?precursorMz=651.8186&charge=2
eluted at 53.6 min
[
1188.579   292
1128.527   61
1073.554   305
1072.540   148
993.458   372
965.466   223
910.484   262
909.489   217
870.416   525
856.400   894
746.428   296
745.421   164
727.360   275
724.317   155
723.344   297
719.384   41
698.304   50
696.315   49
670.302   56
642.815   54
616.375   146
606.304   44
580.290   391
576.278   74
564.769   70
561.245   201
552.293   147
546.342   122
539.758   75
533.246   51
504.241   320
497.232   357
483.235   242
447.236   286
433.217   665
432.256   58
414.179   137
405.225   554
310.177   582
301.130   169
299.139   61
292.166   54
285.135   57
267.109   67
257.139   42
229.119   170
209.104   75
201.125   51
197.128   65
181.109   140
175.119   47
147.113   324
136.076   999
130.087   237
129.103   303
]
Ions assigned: 147.113 is y1, 310.177 is y2, 447.236 is y3, 576.278 is y4, 723.344 is y5, 870.416 is y6, 504.241 is y7^2+, 539.758 is y8^2+, 433.217 is b4, 580.290 is b5, 727.360 is b6, 856.400 is b7, 993.458 is b8, 497.232 is b8^2+, 129.103 is y1-18, 130.087 is y1-17, 292.166 is y2-18, 197.128 is a2, 405.225 is a4, 552.293 is a5, 965.466 is a8, 642.815 is parent-18^2+, 181.109 is AH-28 internal, 209.104 is AH internal, 257.139 is HF-28 internal, 267.109 is EH internal, 285.135 is HF internal, 301.130 is HY internal, 414.179 is FEH internal, 561.245 is HFFE internal, 136.076 is Imm-Y
Hits: {"(-17.03)-QIAHFFEHYK": "99%"}
Modified residues: cyclisation to pyroglutamate on the N-terminus | Calculated monoisotopic mass: 1301.6193 Da | Explained intensity: 74% | Source protein: Inorganic pyrophosphatase (ppa, Q57AR2) | Position in protein: 134-143 | Organism: Brucella abortus

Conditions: The sample was obtained from Brucella abortus. Recorded for this sample: strain: 104-M; material: cells. Digestion: trypsin. Which instrument? Q Exactive.